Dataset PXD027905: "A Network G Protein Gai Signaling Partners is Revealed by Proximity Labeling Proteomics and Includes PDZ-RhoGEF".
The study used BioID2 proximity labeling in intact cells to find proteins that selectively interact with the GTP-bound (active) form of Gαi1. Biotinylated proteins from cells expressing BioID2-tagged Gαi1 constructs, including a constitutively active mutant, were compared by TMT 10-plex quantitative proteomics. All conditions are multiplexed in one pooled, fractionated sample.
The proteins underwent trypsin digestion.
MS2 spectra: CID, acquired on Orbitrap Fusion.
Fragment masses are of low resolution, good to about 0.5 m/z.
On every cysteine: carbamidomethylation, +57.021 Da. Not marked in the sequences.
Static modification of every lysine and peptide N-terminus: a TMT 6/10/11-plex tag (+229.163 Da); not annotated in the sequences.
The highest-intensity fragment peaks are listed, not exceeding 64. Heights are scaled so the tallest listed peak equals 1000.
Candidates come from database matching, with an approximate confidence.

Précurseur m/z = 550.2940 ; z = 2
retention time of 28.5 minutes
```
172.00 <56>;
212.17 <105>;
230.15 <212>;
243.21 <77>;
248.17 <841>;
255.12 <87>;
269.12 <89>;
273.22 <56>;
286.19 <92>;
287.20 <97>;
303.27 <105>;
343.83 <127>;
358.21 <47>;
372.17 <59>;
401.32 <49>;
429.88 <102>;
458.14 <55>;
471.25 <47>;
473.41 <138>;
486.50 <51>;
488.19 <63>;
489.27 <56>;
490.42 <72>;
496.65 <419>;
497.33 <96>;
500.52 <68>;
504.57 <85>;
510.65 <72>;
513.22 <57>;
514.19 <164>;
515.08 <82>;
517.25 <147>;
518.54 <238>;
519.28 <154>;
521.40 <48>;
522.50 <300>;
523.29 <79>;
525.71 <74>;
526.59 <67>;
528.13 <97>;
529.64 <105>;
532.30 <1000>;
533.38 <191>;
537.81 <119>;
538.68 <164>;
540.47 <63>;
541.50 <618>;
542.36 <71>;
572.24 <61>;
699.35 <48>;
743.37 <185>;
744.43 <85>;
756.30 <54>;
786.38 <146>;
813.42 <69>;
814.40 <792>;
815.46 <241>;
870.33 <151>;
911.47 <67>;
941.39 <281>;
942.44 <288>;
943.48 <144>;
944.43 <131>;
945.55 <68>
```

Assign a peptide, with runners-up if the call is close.
GGGGGGGGGAPR(+14.02) 0.90

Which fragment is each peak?
286.19 is y2+, 471.25 is y5+, 528.13 is y6+, 699.35 is y9+, 756.30 is y10+, 813.42 is y11+, 287.20 is b1+, 401.32 is b3+, 458.14 is b4+, 572.24 is b6+, 743.37 is b9+, 814.40 is b10+, 911.47 is b11+, 269.12 is y2-NH3+, 497.33 is b5-H2O+, 541.50 is parent-H2O++, 744.43 is b9+ isotope, 815.46 is b10+ isotope

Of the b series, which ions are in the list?
b1, b3, b4, b6, b9, b10 and b11.